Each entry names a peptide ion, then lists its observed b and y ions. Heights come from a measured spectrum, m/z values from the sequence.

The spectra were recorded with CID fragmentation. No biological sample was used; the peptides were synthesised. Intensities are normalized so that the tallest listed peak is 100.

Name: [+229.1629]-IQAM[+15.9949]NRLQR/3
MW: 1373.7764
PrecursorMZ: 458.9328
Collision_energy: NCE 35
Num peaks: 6
175.1190 40 y1
343.2543 20 b1
416.2616 20 y3
471.3128 20 b2
542.3500 40 b3
600.8397 100 b8^2

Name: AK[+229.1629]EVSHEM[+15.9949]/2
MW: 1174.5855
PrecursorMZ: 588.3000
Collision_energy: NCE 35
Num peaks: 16
295.0958 4 y2
372.7263 2 b5^2
374.1525 3 y6^2
429.3023 2 b2
432.1548 15 y3
441.2558 17 b6^2
505.7770 100 b7^2
519.1868 8 y4
552.7815 14 y7^2
558.3448 31 b3
618.2552 3 y5
657.4133 11 b4
744.4453 14 b5
747.2978 1 y6
881.5042 12 b6
1010.5468 13 b7

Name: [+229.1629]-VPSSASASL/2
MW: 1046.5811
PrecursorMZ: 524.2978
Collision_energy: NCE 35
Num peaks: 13
219.1339 45 y2
290.1711 3 y3
329.2386 23 b1
377.2031 10 y4
448.2402 3 y5
513.3234 13 b3
535.2722 3 y6
600.3555 3 b4
671.3926 23 b5
719.3570 26 y8
758.4246 16 b6
829.4617 100 b7
916.4937 3 b8

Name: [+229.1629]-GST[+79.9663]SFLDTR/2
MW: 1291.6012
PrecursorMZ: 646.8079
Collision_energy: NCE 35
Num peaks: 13
276.1666 100 y2
287.1917 2 b1
374.2237 2 b2
391.1936 3 y3
504.2776 7 y4
555.2377 10 b3
651.3461 1 y5
738.3781 44 y6
789.3381 4 b5
902.4222 11 b6
919.3921 47 y7
1017.4492 91 b7
1118.4968 1 b8

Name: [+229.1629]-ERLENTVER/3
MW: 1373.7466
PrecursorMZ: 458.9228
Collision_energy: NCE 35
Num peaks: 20
175.1190 35 y1
252.6425 3 y4^2
258.1606 18 b2^2
304.1616 12 y2
314.7026 4 b3^2
359.2128 7 b1
379.2239 31 b4^2
403.2299 15 y3
436.2454 11 b5^2
486.7692 47 b6^2
504.2776 19 y4
508.7778 6 y8^2
536.3034 28 b7^2
600.8247 100 b8^2
618.3206 29 y5
747.3632 5 y6
757.4406 2 b4
860.4472 5 y7
972.5312 2 b6
1071.5996 1 b7

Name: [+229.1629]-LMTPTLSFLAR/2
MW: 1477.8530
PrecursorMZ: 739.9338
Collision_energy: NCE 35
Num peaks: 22
246.1561 2 y2
343.2543 52 b1
359.2401 7 y3
452.7662 1 y8^2
474.2948 48 b2
503.2900 1 y9^2
506.3085 5 y4
568.8102 1 y10^2
575.3424 62 b3
593.3406 9 y5
672.3952 4 b4
706.4246 8 y6
773.4429 12 b5
807.4723 5 y7
886.5269 16 b6
904.5251 100 y8
973.5590 16 b7
1005.5728 56 y9
1120.6274 20 b8
1136.6133 84 y10
1233.7114 15 b9
1304.7485 22 b10

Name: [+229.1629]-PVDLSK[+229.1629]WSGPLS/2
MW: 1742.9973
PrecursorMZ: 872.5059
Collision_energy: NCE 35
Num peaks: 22
316.1867 1 y3
373.2082 1 y4
426.2914 7 b2
541.3184 75 b3
549.8498 13 b6^2
642.8895 26 b7^2
646.3195 2 y6
654.4024 8 b4
686.4055 32 b8^2
714.9162 37 b9^2
741.4344 7 b5
763.4426 16 b10^2
819.9846 100 b11^2
1003.5774 7 y7
1090.6094 13 y8
1098.6923 13 b6
1203.6935 61 y9
1284.7716 5 b7
1318.7205 11 y10
1371.8037 2 b8
1417.7888 2 y11
1428.8251 4 b9

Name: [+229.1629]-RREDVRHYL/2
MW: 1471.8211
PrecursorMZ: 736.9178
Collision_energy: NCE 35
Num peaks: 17
344.2005 5 y5^2
386.2713 6 b1
432.2242 4 y3
443.2588 2 b5^2
521.3094 12 b6^2
542.3724 41 b2
544.2858 6 y8^2
588.3253 13 y4
589.8389 16 b7^2
671.4150 51 b3
687.3937 100 y5
786.4420 33 b4
802.4206 28 y6
885.5104 3 b5
931.4632 4 y7
1041.6115 2 b6
1087.5643 4 y8

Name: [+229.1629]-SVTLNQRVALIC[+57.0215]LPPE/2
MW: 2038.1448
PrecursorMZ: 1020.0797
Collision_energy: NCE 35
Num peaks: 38
342.1660 29 y3
416.2707 3 b2
455.2500 2 y4
517.3184 2 b3
564.3403 2 b8^2
584.3314 1 y10^2
599.8589 4 b9^2
615.2807 6 y5
630.4024 2 b4
648.3607 3 y11^2
656.4009 8 b10^2
705.3821 2 y12^2
712.9430 14 b11^2
728.3647 3 y6
744.4453 4 b5
761.9241 8 y13^2
792.9583 62 b12^2
812.4480 2 y14^2
841.4488 6 y7
849.5003 100 b13^2
872.5039 12 b6
898.0267 12 b14^2
912.4859 17 y8
946.5531 8 b15^2
1011.5543 12 y9
1028.6050 2 b7
1127.6735 6 b8
1167.6554 3 y10
1198.7106 7 b9
1295.7140 3 y11
1311.7946 11 b10
1409.7570 5 y12
1424.8787 23 b11
1522.8411 2 y13
1584.9093 5 b12
1623.8887 5 y14
1697.9934 68 b13
1722.9572 2 y15

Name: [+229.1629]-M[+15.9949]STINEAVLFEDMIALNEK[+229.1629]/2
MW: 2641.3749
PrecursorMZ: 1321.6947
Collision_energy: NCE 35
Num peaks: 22
505.3183 11 y2
619.3613 44 y3
678.3694 11 b4
732.4453 33 y4
803.4824 67 y5
916.5665 22 y6
921.4549 33 b6
992.4920 56 b7
1047.6069 100 y7
1091.5604 78 b8
1162.6339 56 y8
1204.6445 56 b9
1291.6765 89 y9
1351.7129 22 b10
1438.7449 67 y10
1480.7555 11 b11
1551.8290 100 y11
1595.7825 33 b12
1650.8975 33 y12
1721.9346 44 y13
1839.9070 11 b14
1965.0200 33 y15

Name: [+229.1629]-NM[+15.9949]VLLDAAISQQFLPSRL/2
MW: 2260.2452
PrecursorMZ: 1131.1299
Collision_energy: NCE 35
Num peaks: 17
472.2878 42 y4
585.3719 8 y5
703.4010 8 b4
816.4851 8 b5
931.5120 58 b6
1002.5491 8 b7
1065.5825 17 b17^2
1073.5863 17 b8
1075.5895 42 y9
1186.6703 17 b9
1188.6736 17 y10
1259.7107 17 y11
1330.7478 100 y12
1445.7747 33 y13
1558.8588 17 y14
1671.9429 17 y15
1789.9719 25 b14

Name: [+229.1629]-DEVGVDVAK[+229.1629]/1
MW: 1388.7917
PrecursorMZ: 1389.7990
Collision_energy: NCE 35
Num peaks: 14
447.3128 10 y2
474.2397 10 b2
546.3813 43 y3
573.3082 9 b3
630.3297 13 b4
661.4082 18 y4
729.3980 15 b5
760.4766 4 y5
817.4981 24 y6
844.4250 100 b6
916.5665 21 y7
943.4934 37 b7
1014.5305 40 b8
1045.6091 79 y8